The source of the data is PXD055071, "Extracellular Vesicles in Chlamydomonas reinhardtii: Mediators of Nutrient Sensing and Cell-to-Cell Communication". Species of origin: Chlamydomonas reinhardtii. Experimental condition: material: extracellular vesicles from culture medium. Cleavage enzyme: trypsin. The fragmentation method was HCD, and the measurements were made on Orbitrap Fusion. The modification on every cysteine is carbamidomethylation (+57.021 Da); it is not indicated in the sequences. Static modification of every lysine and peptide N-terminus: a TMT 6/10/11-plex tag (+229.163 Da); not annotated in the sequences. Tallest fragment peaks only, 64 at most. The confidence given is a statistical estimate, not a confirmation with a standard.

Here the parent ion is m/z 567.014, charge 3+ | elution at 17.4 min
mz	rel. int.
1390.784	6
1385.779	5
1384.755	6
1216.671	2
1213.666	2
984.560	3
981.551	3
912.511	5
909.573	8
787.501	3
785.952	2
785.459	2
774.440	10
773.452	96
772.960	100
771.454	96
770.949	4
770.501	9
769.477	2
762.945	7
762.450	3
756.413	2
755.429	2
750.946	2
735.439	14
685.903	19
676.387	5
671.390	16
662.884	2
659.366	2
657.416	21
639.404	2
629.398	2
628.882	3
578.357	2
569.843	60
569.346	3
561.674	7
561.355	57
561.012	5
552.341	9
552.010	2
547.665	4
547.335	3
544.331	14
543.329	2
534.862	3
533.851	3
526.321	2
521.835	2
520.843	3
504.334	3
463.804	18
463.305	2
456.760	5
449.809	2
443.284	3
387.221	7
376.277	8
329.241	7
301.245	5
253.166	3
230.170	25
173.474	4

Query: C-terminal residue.
K, lysine.

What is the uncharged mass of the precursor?
1698.020 Da; that is (m/z − 1.00728) times 3.

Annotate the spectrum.
376.277 is y1 +K, 504.334 is y2 +Q, 561.355 is y3 +G, 676.387 is y4 +D, 387.221 is y5(2+) +P, 578.357 is y8(2+) +LIR, 628.882 is y9(2+) +T, 685.903 is y10(2+) +N, 329.241 is b1 +V, 443.284 is b2 +N, 544.331 is b3 +T, 657.416 is b4 +L, 770.501 is b5 +I, 463.804 is b6(2+) +R, 569.843 is b8(2+) +PD, 659.366 is y4-NH3, 755.429 is y5-H2O, 756.413 is y5-NH3, 912.511 is y6-NH3, 456.760 is y6-NH3(2+), 569.346 is y8-H2O(2+), 526.321 is b3-H2O, 639.404 is b4-H2O, 909.573 is b6-NH3, 301.245 is a1, 561.012 is parent-H2O(3+), 230.170 is intact tag

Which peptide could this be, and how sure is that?
VNTLIRPDGQK (confidence 99%)

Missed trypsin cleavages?
Count: 0.